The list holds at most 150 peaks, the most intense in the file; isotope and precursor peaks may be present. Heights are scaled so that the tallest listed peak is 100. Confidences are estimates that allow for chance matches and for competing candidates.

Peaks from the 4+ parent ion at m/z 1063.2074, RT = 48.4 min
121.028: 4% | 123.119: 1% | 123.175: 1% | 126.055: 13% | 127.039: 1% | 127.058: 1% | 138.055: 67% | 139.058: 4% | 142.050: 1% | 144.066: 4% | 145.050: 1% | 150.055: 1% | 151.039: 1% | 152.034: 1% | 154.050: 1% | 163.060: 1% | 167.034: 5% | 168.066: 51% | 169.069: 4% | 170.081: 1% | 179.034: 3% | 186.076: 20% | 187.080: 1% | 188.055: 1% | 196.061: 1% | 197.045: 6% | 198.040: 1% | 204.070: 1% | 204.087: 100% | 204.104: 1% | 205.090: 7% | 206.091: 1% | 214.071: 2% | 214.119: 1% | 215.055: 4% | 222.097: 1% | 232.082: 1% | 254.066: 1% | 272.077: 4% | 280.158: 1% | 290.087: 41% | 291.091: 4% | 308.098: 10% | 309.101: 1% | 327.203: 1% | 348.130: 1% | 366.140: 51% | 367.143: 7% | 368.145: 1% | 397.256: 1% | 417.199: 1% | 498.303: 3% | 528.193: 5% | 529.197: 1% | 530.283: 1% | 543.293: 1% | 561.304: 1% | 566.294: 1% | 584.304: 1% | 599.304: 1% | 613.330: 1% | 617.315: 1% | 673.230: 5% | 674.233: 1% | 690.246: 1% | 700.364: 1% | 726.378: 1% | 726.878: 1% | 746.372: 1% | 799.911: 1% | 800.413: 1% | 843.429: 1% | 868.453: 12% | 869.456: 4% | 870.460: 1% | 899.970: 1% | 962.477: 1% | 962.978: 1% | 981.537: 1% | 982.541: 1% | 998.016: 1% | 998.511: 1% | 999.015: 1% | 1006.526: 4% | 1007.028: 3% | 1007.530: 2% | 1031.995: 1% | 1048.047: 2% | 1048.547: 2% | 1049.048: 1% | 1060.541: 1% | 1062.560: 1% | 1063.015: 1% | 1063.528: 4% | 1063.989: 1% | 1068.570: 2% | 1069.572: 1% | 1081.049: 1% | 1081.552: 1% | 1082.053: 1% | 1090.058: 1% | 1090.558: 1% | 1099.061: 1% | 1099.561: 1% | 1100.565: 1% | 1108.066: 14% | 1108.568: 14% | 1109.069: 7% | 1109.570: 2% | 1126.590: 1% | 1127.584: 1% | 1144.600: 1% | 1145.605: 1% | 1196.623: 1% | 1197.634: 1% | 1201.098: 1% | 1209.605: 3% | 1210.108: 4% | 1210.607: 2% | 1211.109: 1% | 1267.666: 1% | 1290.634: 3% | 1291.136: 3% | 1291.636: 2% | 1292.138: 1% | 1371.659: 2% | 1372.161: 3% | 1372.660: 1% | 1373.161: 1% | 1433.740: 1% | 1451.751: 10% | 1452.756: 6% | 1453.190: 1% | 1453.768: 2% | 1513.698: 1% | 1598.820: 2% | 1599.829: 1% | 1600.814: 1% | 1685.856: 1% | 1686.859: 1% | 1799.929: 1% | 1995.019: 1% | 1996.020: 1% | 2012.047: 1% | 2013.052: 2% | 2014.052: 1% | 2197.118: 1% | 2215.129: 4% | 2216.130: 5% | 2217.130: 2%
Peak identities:
  138.055 HexNAc fragment
  139.058 HexNAc fragment M+1
  144.066 HexNAc fragment
  168.066 HexNAc-2H2O
  169.069 HexNAc-2H2O M+1
  186.076 HexNAc-H2O
  187.080 HexNAc-H2O M+1
  204.087 HexNAc
  205.090 HexNAc M+1
  206.091 HexNAc M+2
  290.087 NeuGc-H2O
  291.091 NeuGc-H2O M+1
  308.098 NeuGc
  309.101 NeuGc M+1
  327.203 b3+
  366.140 HexHexNAc
  367.143 HexHexNAc M+1
  368.145 HexHexNAc M+2
  498.303 y4+
  528.193 Hex2HexNAc
  529.197 Hex2HexNAc M+1
  543.293 b5-H2O+
  561.304 b5+
  584.304 internal PSAQSL
  613.330 y5+
  726.378 y14++
  726.878 y14++ M+1
  868.453 y8+
  869.456 y8+ M+1
  870.460 y8+ M+2
  981.537 y9+
  982.541 y9+ M+1
  1006.526 Y0++
  1007.028 Y0++ M+1
  1007.530 Y0++ M+2
  1068.570 y10+
  1069.572 y10+ M+1
  1108.066 Y1++
  1108.568 Y1++ M+1
  1109.069 Y1++ M+2
  1109.570 Y1++ M+3
  1196.623 y11+
  1197.634 y11+ M+1
  1209.605 Y2++
  1210.108 Y2++ M+1
  1210.607 Y2++ M+2
  1211.109 Y2++ M+3
  1290.634 Y3++
  1291.136 Y3++ M+1
  1291.636 Y3++ M+2
  1292.138 Y3++ M+3
  1371.659 Y4++
  1372.161 Y4++ M+1
  1372.660 Y4++ M+2
  1373.161 Y4++ M+3
  1451.751 y14+
  1452.756 y14+ M+1
  1453.768 y14+ M+2
  1598.820 y15+
  1599.829 y15+ M+1
  1685.856 y16+
  1686.859 y16+ M+1
  2012.047 Y0+
  2013.052 Y0+ M+1
  2014.052 Y0+ M+2
  2215.129 Y1+
  2216.130 Y1+ M+1
  2217.130 Y1+ M+2
Best candidate: VN(HexNAc4Hex5NeuGc2)LSFPSAQSLPASDTHLK as its M+1 isotope
How sure: 0.90
Formula: C173H278N30O92; Intensity explained: 83%; Backbone bonds with an ion: 9 of 18; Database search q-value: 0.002; Protein match: Pregnancy zone protein (Pzp, Q61838); Organism: Mus musculus; Observed mass: 4248.800 Da (M+1 peak); Order taken from the database: V1-L3, P6-A8, P12-S14, T16-K19

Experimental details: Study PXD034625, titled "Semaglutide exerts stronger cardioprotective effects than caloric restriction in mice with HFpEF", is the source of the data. Species sampled: Mus musculus. Experimental condition: material: blood plasma. The proteins underwent trypsin digestion. Peptides were fragmented with HCD.